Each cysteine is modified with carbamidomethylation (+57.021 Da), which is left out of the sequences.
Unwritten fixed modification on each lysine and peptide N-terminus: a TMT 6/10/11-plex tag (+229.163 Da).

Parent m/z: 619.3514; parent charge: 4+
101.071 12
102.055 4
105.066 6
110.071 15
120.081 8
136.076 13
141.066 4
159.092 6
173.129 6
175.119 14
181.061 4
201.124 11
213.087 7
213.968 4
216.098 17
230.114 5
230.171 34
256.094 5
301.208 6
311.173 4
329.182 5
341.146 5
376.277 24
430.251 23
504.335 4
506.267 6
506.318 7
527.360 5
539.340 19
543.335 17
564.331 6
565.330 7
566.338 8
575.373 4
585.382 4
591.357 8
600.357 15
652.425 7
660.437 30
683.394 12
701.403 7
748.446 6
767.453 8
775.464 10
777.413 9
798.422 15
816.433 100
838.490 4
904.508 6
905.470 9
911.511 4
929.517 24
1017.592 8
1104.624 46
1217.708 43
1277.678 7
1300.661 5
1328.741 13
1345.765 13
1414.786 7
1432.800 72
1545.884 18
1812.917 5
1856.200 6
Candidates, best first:
1. AELGTDLLSQLSLEDQKR, confident, 99%
Mods: only the fixed ones
Chemical formula: C101[13C]8H186N26[15N]2O36
Intensity explained: 71%
Cleavages seen: 16 of 17
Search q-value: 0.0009
Precursor neutral mass: 2473.376 Da
Explained peaks: 175.119 y_1, 660.437 y_3, 775.464 y_4, 904.508 y_5, 1017.592 y_6, 1104.624 y_7, 1217.708 y_8, 1345.765 y_9, 1432.800 y_10, 1545.884 y_11, 301.208 b_1, 430.251 b_2, 543.335 b_3, 600.357 b_4, 701.403 b_5, 816.433 b_6, 929.517 b_7, 1328.741 y_9-17, 1414.786 y_10-18, 683.394 b_5-18, 798.422 b_6-18, 911.511 b_7-18, 173.129 internal LS-28, 201.124 internal LS, 216.098 internal SQ, 311.173 internal LSQ-18, 329.182 internal LSQ, 101.071 imm Q, 102.055 imm E, 230.171 whole tag

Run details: Organism: Homo sapiens. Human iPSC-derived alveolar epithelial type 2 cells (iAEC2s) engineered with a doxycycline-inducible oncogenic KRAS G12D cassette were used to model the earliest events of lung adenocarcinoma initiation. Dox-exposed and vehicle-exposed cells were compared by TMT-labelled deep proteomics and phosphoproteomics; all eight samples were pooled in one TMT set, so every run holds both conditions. Sample details: strain: iPSC line with NKX2-1 GFP and SFTPC tdTomato reporters; material: iPSC-derived alveolar epithelial type 2 cells; genotype: doxycycline-inducible KRAS G12D in AAVS1; extract: whole proteome; tmt mix: doxycycline vs vehicle. Proteins were subjected to digestion with trypsin. Data were collected on Q Exactive HF-X. Charge deconvolution was applied to those fragments whose charge was readable.